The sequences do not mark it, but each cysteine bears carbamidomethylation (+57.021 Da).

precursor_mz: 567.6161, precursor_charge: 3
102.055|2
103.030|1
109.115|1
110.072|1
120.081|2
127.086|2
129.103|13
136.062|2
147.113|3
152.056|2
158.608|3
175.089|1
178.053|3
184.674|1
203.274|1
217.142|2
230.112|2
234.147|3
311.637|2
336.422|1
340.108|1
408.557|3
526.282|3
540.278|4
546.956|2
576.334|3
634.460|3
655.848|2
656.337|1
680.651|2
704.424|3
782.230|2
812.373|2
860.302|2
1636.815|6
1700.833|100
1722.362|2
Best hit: M(+15.99)DKCVEAFKTQISK
Reliability: 0.90
Next best: none in contention
Bond coverage: 5 of 13
Protein match: Ribosome-recycling factor (frr, P0A807)
Taxon: Escherichia coli
Measured neutral mass: 1699.826 Da
Fragment annotation: 102.055 = immonium E; 120.081 = immonium F; 129.103 = y_1-H2O; 147.113 = y_1; 234.147 = y_2; 576.334 = y_5; 655.848 = y_11(2+); 704.424 = y_6; 1700.833 = parent

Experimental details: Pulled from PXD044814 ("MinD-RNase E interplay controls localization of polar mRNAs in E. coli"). Sample source (organism): Escherichia coli. Conditions of this sample: strain: chi1488 (minicell-producing); material: minicells (cell poles); extract: anti-GFP pull-down of MS2-GFP-bound RNA, on-bead tryptic digest. For digestion, trypsin was used. The spectra were recorded on Q Exactive Plus. Peaks come from MaxQuant's processed lists, in which most multiply charged fragments are given as 1+.